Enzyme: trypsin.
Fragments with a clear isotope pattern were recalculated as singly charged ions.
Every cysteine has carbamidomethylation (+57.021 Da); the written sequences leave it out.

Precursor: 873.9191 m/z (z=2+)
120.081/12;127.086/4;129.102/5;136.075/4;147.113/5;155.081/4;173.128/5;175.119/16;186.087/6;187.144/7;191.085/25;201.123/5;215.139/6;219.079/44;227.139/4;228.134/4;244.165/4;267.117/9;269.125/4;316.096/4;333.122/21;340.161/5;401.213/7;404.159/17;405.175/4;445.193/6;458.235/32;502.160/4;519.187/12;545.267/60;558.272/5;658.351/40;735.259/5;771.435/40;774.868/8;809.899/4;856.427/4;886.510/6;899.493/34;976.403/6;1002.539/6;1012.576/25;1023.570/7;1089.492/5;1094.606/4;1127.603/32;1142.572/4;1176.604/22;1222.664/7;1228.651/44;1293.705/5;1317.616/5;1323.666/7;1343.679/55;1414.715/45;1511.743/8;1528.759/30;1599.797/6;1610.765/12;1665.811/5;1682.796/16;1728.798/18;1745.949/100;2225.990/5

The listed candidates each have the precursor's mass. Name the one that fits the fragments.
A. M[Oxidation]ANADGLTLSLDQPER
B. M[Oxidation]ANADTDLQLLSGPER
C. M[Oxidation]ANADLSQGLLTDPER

B, namely M[Oxidation]ANADTDLQLLSGPER.

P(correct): 99%
Peak annotations: 155.081 b2-CH4SO, 173.128 int. LS-CO, 175.119 y1, 186.087 int. AN, 191.085 a2, 201.123 int. LS, 219.079 b2, 269.125 b3-CH4SO, 316.096 b3-NH3, 333.122 b3, 340.161 b4-CH4SO, 401.213 y3, 404.159 b4, 445.193 int. DTDL, 458.235 y4, 502.160 b5-NH3, 519.187 b5, 545.267 y5, 658.351 y6, 735.259 b7, 771.435 y7, 899.493 y8, 976.403 b9, 1012.576 y9, 1089.492 b10, 1127.603 y10, 1228.651 y11, 1343.679 y12, 1414.715 y13, 1511.743 y14-NH3, 1528.759 y14, 1599.797 y15